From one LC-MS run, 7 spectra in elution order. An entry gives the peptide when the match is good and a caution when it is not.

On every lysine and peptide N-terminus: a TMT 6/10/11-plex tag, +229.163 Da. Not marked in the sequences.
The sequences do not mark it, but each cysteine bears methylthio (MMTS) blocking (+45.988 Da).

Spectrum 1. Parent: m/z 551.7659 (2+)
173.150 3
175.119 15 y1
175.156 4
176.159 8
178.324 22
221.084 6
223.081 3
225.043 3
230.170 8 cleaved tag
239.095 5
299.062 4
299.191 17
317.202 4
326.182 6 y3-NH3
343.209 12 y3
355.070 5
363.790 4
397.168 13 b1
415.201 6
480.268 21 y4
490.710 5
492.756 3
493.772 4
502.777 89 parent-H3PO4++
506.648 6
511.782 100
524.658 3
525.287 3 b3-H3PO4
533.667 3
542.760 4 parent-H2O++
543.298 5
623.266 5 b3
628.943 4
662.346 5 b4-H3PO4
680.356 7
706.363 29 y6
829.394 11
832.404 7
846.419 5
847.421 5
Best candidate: S(+79.97)PEHPAR, weak, 55%
Observed mass: 1101.517 Da

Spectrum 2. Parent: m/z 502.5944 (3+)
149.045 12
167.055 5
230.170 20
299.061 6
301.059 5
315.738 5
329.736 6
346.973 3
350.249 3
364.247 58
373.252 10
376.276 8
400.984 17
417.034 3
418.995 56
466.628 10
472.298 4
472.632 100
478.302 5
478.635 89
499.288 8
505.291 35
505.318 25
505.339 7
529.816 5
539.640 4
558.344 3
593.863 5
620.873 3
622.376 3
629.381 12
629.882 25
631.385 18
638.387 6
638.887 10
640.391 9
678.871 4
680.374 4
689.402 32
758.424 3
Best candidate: no reliable match
Observed mass: 1504.761 Da

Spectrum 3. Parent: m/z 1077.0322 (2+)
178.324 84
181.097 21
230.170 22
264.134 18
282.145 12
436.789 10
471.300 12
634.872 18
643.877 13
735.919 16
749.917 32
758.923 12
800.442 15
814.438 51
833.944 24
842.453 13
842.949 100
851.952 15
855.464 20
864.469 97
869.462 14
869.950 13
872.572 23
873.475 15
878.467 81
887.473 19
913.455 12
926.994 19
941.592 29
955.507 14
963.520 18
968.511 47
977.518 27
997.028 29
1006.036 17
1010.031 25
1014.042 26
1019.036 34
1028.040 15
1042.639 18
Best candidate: no confident match
Observed mass: 2152.050 Da

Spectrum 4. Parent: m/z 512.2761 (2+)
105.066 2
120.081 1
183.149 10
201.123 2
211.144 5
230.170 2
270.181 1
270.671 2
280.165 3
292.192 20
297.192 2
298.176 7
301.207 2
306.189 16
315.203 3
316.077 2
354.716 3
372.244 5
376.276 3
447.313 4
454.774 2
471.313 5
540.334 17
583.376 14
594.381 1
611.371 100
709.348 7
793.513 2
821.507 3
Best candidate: unassigned
Observed mass: 1022.538 Da

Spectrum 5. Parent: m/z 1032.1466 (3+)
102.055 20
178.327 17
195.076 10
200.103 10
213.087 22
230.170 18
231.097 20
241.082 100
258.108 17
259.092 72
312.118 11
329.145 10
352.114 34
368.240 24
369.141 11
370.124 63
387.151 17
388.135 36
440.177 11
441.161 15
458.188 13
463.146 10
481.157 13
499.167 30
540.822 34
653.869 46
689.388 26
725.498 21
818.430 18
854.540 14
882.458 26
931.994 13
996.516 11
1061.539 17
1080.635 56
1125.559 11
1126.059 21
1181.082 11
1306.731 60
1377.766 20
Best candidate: none found
Observed mass: 3093.418 Da

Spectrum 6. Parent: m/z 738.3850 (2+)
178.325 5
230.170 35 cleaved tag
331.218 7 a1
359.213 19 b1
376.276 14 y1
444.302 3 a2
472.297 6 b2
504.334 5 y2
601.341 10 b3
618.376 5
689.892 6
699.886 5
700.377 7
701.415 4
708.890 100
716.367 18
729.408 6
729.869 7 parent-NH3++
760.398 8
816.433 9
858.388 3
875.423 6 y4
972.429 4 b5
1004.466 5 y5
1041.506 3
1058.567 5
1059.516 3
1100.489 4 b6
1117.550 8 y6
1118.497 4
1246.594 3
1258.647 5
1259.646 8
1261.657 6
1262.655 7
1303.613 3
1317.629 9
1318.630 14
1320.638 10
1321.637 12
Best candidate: ELEQY(+79.97)QK, strong, 95%
Mods: phosphorylation on Y5
Error: +5.4 ppm
Observed mass: 1474.755 Da
Order not shown by the fragments: Q4-Y5

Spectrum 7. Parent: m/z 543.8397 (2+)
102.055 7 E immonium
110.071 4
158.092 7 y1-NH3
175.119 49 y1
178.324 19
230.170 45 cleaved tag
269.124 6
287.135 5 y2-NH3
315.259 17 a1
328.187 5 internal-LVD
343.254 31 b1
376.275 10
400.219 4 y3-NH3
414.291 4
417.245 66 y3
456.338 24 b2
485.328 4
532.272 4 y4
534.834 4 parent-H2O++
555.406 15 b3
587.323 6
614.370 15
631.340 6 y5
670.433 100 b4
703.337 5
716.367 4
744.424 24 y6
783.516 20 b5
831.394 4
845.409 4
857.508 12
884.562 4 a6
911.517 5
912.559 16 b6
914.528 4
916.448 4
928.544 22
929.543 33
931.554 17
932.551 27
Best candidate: ILVDLER, strong, 90%
Mods: only the fixed ones
Error: +0.1 ppm
Observed mass: 1085.665 Da
Order not shown by the fragments: none

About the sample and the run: Taxon: Mus musculus. Tissue proteins extracted, trypsin digested, TMT 10-plex labeled and pooled; acetyl-lysine immunoaffinity enrichment, then TiO2 phosphopeptide enrichment of flow-through; 2D nanoLC-MS/MS on Dionex UltiMate 3000 with Orbitrap Fusion Lumos, MS2 quantification. Experimental condition: strain: C57BL/6J; material: quadriceps muscle; extract: TiO2 phosphopeptide enrichment (acetyl-lysine flow-through); sex: male; mixed groups: young, aged, aged + Corylin, pooled reference. Digestion of the proteins employed trypsin. Measured on Orbitrap Fusion Lumos.